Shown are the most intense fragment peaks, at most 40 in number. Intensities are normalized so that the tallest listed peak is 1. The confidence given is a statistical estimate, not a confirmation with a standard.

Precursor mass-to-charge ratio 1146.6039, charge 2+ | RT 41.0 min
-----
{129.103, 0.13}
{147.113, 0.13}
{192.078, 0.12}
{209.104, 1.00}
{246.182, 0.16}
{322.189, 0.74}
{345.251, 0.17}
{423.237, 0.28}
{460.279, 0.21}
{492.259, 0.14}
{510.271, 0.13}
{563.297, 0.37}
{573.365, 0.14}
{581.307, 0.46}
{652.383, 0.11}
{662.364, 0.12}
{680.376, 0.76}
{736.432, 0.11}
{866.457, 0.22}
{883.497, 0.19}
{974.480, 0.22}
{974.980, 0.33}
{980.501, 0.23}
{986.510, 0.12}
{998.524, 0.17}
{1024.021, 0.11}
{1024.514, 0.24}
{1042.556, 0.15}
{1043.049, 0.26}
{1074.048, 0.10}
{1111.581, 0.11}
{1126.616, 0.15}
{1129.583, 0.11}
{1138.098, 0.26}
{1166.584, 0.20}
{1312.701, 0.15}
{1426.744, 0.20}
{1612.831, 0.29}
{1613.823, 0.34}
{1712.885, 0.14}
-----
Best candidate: AHLTSAVWNWKDFYLDVVK
Match probability: 0.99
Elemental formula: C110H158N26O28 | Theoretical neutral mass: 2291.1739 Da | Intensity explained: 93% | Backbone bonds with an ion: 17 of 18 | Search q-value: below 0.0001 | Taxon: Nitratidesulfovibrio vulgaris | Neutral mass: 2291.193 Da | Order taken from the database: A1-H2
Peak annotations: 129.103: y1-H2O | 147.113: y1 | 209.104: b2 | 246.182: y2 | 322.189: b3 | 345.251: y3 | 423.237: b4 | 460.279: y4 | 492.259: b5-H2O | 510.271: b5 | 563.297: b6-H2O | 573.365: y5 | 581.307: b6 | 652.383: a7 | 662.364: b7-H2O | 680.376: b7 | 736.432: y6 | 866.457: b8 | 883.497: y7 | 974.480: b16²⁺ | 974.980: b16²⁺ 13C | 980.501: b9 | 998.524: y8 | 1024.021: b17²⁺ | 1024.514: b17²⁺ 13C | 1042.556: y17²⁺ | 1043.049: y17²⁺ 13C | 1126.616: y9 | 1138.098: p-NH3²⁺ | 1166.584: b10 | 1312.701: y10 | 1426.744: y11 | 1612.831: y12 | 1613.823: y12 13C

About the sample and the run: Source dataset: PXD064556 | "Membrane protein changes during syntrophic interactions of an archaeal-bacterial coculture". The study's record names Nitratidesulfovibrio vulgaris str. Hildenborough and Methanococcus maripaludis S2. Conditions of this sample: material: whole cells; medium: CCMA medium, anaerobic, 37 °C; time: stationary phase. Peptides were generated by digestion with trypsin. MS/MS on Orbitrap Exploris 480, fragmentation by HCD.